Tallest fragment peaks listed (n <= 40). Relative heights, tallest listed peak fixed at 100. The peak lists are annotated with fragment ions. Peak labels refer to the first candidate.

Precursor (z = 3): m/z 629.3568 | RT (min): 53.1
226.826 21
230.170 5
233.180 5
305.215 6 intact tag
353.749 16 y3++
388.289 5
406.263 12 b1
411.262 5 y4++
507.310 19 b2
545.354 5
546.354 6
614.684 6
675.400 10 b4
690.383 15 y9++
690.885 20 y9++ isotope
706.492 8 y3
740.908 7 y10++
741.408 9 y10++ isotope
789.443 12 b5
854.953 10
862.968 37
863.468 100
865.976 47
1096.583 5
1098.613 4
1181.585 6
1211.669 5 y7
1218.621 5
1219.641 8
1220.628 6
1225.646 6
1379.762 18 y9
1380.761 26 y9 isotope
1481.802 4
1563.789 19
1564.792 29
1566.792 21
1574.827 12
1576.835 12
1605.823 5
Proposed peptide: (+304.21)-TTPANFEDK(+304.21)VR
Confidence in the match: 99%
Formula: C71[13C]14H138N18[15N]4O25
Mass error: -3.6 ppm
Intensity explained: 33%
Bonds covered: 6 of 10
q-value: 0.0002
Species: Bdellovibrio bacteriovorus
Precursor neutral mass: 1885.049 Da
Order not shown by the fragments: P3-A4, F6-E7, K9-R11

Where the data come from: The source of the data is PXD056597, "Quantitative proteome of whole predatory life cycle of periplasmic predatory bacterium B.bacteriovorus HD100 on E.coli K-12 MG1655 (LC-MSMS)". The sample originates from Bdellovibrio bacteriovorus HD100. The peptides result from digestion with trypsin. Recorded on Orbitrap Fusion Lumos.